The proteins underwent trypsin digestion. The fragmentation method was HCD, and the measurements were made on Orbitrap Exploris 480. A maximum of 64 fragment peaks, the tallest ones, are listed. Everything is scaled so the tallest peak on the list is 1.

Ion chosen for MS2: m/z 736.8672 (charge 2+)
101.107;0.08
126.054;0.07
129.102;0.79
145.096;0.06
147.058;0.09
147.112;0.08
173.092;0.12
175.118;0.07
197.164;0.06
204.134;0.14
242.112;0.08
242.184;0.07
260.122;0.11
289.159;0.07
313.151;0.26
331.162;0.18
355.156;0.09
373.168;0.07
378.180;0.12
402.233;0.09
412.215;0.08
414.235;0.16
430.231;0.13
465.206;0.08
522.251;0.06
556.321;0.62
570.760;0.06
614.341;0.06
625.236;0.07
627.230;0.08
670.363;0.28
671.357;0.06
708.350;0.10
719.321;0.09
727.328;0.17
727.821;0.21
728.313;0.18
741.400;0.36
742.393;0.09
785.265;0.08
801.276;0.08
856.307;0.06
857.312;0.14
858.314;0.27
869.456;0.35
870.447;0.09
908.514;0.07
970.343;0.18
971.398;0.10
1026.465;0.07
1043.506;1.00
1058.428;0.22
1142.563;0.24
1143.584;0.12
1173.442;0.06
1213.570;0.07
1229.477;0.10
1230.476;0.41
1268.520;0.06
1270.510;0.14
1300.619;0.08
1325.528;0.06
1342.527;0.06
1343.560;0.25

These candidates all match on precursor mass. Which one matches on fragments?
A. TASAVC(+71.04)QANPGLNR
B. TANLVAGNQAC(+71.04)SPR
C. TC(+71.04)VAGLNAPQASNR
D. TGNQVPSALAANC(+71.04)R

Choose A, TASAVC(+71.04)QANPGLNR. Count the b and y ions that match: 14 for A, 5 for B, 2 for C and 1 for D.

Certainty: 0.90
Peak labels: 175.118 y1, 289.159 y2, 556.321 y5, 670.363 y6, 741.400 y7, 869.456 y8, 1043.506 y9, 522.251 y9^2, 1142.563 y10, 1300.619 y12, 173.092 b2, 260.122 b3, 331.162 b4, 430.231 b5, 1026.465 y9-NH3, 242.112 b3-H2O, 313.151 b4-H2O, 412.215 b5-H2O, 145.096 a2, 402.233 a5